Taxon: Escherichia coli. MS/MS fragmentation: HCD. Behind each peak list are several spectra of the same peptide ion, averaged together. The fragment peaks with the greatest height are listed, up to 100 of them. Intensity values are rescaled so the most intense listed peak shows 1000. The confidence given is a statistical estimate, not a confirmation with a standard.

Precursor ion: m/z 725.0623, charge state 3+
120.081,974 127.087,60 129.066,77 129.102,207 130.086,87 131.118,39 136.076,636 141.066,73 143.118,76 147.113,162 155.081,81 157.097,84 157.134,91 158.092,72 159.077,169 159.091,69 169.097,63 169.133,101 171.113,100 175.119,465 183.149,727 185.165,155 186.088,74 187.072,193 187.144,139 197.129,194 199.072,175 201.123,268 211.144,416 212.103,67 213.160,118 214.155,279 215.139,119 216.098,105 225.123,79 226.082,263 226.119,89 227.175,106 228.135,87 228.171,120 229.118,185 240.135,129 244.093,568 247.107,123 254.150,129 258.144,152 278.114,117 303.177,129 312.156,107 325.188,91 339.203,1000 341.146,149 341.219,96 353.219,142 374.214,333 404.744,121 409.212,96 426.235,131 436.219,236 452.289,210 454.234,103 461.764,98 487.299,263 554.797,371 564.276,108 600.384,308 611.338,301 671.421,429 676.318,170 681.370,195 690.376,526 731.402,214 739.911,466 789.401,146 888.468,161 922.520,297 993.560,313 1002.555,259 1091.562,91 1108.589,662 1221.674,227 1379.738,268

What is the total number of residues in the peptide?
Number of residues: 20.

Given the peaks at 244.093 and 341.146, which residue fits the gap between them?
gap=97.053; residue=proline (P); residue mass=97.053

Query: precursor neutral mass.
M = (m/z − 1.00728) × 3 = 2172.165 Da.

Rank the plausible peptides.
  ENPLQIVGTIN(deam)ANHALLAQR (confidence 99%)

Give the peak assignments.
int VG-CO = 129.102, int GT-H2O = 141.066, int VG = 157.097, y1-NH3 = 158.092, int GT = 159.077, y1 = 175.119, int PL-CO = 183.149, int IV-CO = 185.165, int AN = 186.088, int N(deam)A = 187.072, int TI-CO = 187.144, int TI-H2O = 197.129, int IN(deam)-CO = 201.123, int PL = 211.144, int NP = 212.103, int IV = 213.160, int TI = 215.139, a2 = 216.098, b2-H2O = 226.082, int LL = 227.175, int IN(deam) = 229.118, int VGT-H2O = 240.135, b2 = 244.093, int VGT = 258.144, y2 = 303.177, int NPL = 325.188, int PLQ = 339.203, b3 = 341.146, int QIV = 341.219, y3 = 374.214, y7^2 = 404.744, a4 = 426.235, b4-H2O = 436.219, int PLQI = 452.289, b4 = 454.234, y8^2 = 461.764, y4 = 487.299, y10^2 = 554.797, b5-H2O = 564.276, y5 = 600.384, y11^2 = 611.338, y6 = 671.421, y13-H2O^2 = 681.370, y13^2 = 690.376, y14-NH3^2 = 731.402, y14^2 = 739.911, y8 = 922.520, y9 = 993.560, y10-NH3 = 1091.562, y10 = 1108.589, y11 = 1221.674, y13 = 1379.738

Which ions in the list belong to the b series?
b2, b3 and b4.

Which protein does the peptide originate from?
2-methylisocitrate lyase (prpB, P77541), residues 17 to 36.

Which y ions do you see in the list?
y1, y2, y3, y4, y5, y6, y7, y8, y9, y10, y11, y13 and y14.